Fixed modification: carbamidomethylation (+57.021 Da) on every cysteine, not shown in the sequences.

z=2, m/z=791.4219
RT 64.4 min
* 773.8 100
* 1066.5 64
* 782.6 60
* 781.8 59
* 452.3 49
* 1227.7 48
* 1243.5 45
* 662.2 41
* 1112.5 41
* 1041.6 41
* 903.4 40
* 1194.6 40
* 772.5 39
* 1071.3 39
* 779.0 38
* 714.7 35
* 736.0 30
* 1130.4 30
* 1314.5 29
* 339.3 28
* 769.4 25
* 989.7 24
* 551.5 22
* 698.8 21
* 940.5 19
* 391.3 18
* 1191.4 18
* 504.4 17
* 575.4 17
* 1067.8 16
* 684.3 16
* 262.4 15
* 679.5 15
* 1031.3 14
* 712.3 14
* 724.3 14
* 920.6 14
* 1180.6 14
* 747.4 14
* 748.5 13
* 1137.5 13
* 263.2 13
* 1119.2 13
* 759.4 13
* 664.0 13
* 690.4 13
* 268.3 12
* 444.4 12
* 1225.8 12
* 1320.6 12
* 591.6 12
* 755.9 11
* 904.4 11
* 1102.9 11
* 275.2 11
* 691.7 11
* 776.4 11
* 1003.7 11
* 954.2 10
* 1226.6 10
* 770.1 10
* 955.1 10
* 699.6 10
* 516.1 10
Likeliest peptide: LAAVDATM[Oxidation]NQVLASR[Label:13C(6)]
Probability: 99%
Next best: none in contention
Elemental formula: C59[13C]6H114N20O23S
Calculated mass: 1580.8288 Da
Precursor error: +0.3 ppm
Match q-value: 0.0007
Protein match: Protein disulfide-isomerase A6 (Pdia6, Q3TML0)
Residues: 222-236
Species: Mus musculus
Neutral mass: 1580.829 Da
Residues the ladder does not order: L1-A3, M8-N9, S14-R15
Explained peaks:
- prec-H2O^2, 782.6
- y4, 452.3
- y11, 1227.7
- b12, 1243.5
- y10, 1112.5
- y9, 1041.6
- b9, 903.4
- b11, 1130.4
- y3, 339.3
- y5, 551.5
- y8, 940.5
- y6, 679.5
- b10, 1031.3
- y12^2, 664.0
- y2, 268.3
- b12-H2O, 1225.8
- b9 M+1, 904.4
- y7-NH3, 776.4

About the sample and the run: Taxonomy: Mus musculus. Experimental condition: strain: TtT/GF; material: cultured cells; silac mix: vehicle (light) and TGFβ (heavy); fraction: fraction 8. The peptides result from digestion with trypsin. Which instrument? LTQ Orbitrap. Fragment tolerance: 0.5 m/z.